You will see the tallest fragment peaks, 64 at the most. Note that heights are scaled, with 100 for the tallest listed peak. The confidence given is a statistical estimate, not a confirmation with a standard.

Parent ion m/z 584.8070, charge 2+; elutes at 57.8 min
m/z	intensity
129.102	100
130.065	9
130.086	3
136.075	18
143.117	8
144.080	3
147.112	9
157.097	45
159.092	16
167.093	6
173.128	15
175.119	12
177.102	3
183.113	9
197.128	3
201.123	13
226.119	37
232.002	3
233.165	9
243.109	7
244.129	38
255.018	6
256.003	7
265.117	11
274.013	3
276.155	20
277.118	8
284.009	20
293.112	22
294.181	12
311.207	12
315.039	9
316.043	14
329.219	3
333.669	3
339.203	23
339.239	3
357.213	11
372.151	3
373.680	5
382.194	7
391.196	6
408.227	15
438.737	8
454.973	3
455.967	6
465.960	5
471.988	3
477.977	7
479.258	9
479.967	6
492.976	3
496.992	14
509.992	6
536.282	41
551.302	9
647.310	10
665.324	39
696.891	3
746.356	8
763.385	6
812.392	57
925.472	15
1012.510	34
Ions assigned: 129.102 -> a1 | 130.086 -> y1-NH3 | 147.112 -> y1 | 157.097 -> b1 | 173.128 -> internal-SL-CO | 183.113 -> internal-SL-H2O | 201.123 -> internal-SL | 226.119 -> b2-H2O | 243.109 -> internal-GAN | 244.129 -> b2 | 277.118 -> internal-FE | 294.181 -> y2 | 329.219 -> a3 | 339.203 -> b3-H2O | 357.213 -> b3 | 372.151 -> internal-EGAN | 391.196 -> y3-NH3 | 408.227 -> y3 | 479.258 -> y4 | 536.282 -> y5 | 647.310 -> y6-H2O | 665.324 -> y6 | 812.392 -> y7 | 925.472 -> y8 | 1012.510 -> y9
Match: (carb)-ISLFEGANFK
Estimated probability: 0.90
Mods: carbamylation on the N-terminus
Molecular formula: C54H81N13O16
Theoretical neutral mass: 1167.5924 Da
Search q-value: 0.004
Source protein: Beta-crystallin B1 (CRYBB1, P53674)
Residues: 151-160
Species: Homo sapiens
Precursor neutral mass: 1167.599 Da
Stretches of unproven order: none

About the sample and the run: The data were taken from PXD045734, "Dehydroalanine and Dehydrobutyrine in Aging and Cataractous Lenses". The sample under study is from Homo sapiens. Recorded for this sample: material: lens fiber cells; extract: urea-insoluble fraction; lens region: outer nucleus. The proteins had been digested by trypsin. Mass spectrometer: Q Exactive. Fragmentation method: HCD.